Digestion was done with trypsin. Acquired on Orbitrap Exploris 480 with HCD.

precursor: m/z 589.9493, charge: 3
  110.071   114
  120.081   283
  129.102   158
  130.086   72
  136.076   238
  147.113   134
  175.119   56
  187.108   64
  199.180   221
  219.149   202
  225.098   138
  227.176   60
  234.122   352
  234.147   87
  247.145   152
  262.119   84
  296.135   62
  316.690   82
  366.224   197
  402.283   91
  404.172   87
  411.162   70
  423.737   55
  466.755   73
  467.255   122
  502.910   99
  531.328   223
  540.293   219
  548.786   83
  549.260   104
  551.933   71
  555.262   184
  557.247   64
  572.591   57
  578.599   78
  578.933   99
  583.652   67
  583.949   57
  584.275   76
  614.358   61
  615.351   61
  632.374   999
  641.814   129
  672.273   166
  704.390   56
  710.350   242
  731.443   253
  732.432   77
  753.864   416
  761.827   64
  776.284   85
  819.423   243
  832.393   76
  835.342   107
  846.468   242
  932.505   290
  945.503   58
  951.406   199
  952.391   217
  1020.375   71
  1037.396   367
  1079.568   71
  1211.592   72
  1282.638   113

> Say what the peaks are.
147.11 -> y1 +K, 402.28 -> y3 +RV, 531.33 -> y4 +E, 632.37 -> y5 +T, 316.69 -> y5 2+, 731.44 -> y6 +V, 366.22 -> y6 2+, 846.47 -> y7 +D, 423.74 -> y7 2+, 467.26 -> y8 2+ +S, 548.79 -> y9 2+ +Y, 1211.59 -> y10 +D, 1282.64 -> y11 +A, 641.81 -> y11 2+, 710.35 -> y12 2+ +H, 753.86 -> y13 2+ +S, 502.91 -> y13 3+, 551.93 -> y14 3+ +F, 262.12 -> b2 +NF, 557.25 -> b5 +SHA, 672.27 -> b6 +D, 835.34 -> b7 +Y, 1037.40 -> b9 +SD, 761.83 -> b13 2+, 129.10 -> y1-H2O, 130.09 -> y1-NH3, 614.36 -> y5-H2O, 615.35 -> y5-NH3, 1020.38 -> b9-NH3, 234.12 -> a2, 583.95 -> precursor-H2O 3+, 584.28 -> precursor-NH3 3+, 225.10 -> int SH, 296.14 -> int SHA, 411.16 -> int SHAD, 110.07 -> H immonium, 120.08 -> F immonium, 136.08 -> Y immonium

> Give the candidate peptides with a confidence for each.
NFSHADYSDVTERVK
ID confidence: high